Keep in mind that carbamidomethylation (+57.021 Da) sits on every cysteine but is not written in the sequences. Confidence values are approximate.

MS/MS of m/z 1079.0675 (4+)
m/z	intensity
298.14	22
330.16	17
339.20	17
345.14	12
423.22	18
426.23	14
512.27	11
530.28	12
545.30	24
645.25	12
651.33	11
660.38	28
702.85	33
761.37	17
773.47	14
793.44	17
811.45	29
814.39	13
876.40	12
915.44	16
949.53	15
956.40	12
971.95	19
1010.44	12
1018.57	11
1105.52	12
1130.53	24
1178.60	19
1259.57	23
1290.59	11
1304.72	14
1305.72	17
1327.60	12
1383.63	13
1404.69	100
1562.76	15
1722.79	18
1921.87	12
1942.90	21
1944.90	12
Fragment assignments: y(5) 660.38; y(6) +I 773.47; y(9) +SSA 1018.57; y(10) +C 1178.60; y(12) +PE 1404.69; y(12)^2 702.85; y(14) +GT 1562.76; y(15) +C 1722.79; y(17) +AQ 1921.87; b(3) +VET 330.16; b(5) +LS 530.28; b(8) +PAI 811.45; b(5)-H2O 512.27; b(8)-H2O 793.44; int PEA 298.14
Proposed sequence: VETLSPAIPEALAVSPVLTYQVLAQCGTPECSSAIMQILR, 90%
Mods: only the fixed ones
Molecular formula: C189H314N48O60S3
Mass error: +5.8 ppm
Share of listed intensity explained: 49%
Cleavages seen: 11 of 39
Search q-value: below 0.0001
Neutral mass: 4312.241 Da
Order not fixed by the main ion series: V1-T3, L4-S5, P6-I8, P9-L23, A24-Q25, G27-T28, P29-E30, S32-A34, M36-R40
Probable co-eluting peptide: GYEDYLQSPLQPLMDNLESQTYEVFEK (3+, m/z 1079.50): y(3) 423.22; y(5) 651.33; y(6) 814.39; y(7) 915.44; b(8) 956.40; y(9) 1130.53; y(10) 1259.57; y(16) 1942.90

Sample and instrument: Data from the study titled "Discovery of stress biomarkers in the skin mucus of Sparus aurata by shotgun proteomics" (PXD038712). Sample species: Sparus aurata. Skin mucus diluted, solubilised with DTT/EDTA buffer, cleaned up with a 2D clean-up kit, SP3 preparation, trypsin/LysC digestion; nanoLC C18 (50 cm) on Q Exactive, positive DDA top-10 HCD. Proteins were proteolysed with trypsin. Acquired on Q Exactive.